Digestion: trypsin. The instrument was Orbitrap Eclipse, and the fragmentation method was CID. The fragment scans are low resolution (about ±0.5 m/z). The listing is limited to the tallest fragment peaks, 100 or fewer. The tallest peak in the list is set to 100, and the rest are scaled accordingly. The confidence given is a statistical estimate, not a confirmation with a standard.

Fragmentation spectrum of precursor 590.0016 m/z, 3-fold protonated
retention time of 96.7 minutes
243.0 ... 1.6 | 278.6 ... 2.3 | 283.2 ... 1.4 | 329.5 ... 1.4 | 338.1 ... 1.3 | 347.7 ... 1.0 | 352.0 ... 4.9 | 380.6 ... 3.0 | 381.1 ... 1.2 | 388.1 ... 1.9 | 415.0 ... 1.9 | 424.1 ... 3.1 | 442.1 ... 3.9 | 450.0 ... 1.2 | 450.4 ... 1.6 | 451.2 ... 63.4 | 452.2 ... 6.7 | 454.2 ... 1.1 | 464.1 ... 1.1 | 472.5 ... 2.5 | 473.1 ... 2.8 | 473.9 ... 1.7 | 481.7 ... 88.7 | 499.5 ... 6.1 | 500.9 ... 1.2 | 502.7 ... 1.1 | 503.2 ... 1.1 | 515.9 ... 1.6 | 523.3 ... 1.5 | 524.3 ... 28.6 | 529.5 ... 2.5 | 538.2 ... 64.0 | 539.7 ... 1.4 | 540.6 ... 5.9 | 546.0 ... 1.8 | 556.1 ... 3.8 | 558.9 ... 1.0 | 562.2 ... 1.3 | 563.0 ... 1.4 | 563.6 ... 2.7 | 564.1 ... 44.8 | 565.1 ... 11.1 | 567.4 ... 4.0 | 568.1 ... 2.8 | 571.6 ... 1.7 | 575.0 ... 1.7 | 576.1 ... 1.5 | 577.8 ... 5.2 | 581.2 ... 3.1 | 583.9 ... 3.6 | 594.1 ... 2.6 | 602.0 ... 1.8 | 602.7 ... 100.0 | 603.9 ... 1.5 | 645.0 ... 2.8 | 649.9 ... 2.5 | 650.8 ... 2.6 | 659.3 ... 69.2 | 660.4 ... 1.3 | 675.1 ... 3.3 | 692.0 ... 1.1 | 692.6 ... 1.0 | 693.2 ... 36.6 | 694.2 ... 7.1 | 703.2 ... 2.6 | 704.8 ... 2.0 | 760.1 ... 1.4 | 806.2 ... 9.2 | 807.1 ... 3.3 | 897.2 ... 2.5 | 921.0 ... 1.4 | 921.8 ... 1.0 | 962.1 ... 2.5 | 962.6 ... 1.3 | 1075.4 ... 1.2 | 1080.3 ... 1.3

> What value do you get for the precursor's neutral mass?
1766.983 Da; that is (m/z − 1.00728) times 3.

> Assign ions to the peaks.
451.2: y1+ +K[TMTpro], 564.1: y2+ +L, 693.2: y3+ +E, 806.2: y4+ +I, 442.1: b1+ +[TMTpro]-H, 556.1: b2+ +N, 278.6: b2++, 703.2: b3+ +F, 352.0: b3++, 380.6: b4++ +G, 424.1: b5++ +S, 481.7: b6++ +D, 538.2: b7++ +I, 602.7: b8++ +E, 659.3: b9++ +L, 524.3: y7-H2O++, 472.5: b6-H2O++, 452.2: y1+ 13C, 565.1: y2+ 13C, 694.2: y3+ 13C, 807.1: y4+ 13C

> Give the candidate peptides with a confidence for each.
[TMTpro]-HNFGSDIELK[TMTpro]
Posterior probability: 0.99
Next best: none

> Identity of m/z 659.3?
That peak, m/z 659.3, is b9++: the first 9 residues (HNFGSDIEL), charge 2+.

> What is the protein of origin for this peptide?
Gp1.7 (1.7, B6V2Y7), residues 108 to 117.